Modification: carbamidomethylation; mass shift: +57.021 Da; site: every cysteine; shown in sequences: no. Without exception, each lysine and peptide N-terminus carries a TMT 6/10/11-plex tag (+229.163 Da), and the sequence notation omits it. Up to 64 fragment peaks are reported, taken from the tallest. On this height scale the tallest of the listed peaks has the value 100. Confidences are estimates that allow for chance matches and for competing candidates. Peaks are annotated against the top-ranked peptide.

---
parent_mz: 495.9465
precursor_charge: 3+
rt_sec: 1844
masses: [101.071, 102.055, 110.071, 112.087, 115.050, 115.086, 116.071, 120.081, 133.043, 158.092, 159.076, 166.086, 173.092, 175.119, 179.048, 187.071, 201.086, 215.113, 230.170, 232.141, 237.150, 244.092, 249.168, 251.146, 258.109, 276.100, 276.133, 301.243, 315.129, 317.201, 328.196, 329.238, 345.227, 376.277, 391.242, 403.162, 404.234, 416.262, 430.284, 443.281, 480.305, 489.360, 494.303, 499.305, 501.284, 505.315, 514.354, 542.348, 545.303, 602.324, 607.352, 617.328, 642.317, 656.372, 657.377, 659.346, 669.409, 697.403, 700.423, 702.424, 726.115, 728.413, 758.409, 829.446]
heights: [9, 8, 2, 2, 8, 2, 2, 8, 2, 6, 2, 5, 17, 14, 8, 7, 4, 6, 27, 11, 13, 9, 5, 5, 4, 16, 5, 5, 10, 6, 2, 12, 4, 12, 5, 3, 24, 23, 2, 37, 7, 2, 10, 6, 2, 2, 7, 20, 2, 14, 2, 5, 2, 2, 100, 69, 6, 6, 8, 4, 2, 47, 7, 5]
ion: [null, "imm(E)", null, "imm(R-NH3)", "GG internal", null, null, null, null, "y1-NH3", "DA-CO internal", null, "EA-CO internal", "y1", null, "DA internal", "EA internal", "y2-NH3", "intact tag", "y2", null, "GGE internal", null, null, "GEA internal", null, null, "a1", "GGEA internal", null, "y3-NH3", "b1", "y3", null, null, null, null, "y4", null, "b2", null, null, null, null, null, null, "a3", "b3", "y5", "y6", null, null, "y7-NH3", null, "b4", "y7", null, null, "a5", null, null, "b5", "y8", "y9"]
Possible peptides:
1. VNVDAVGGEALGR	0.99
Precursor error: +1.8 ppm
Backbone bonds with an ion: 12 of 12
Observed mass: 1484.818 Da
Residues whose order the peaks leave open: none

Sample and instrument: The sample originates from Homo sapiens. Recorded for this sample: run type: fraction series; material: synovial tissue; mixed groups: rheumatoid arthritis pools and osteoarthritis pools; extract: high pH reversed-phase peptide fraction. The proteins were cleaved with trypsin. Instrument = Q Exactive; fragmentation = HCD.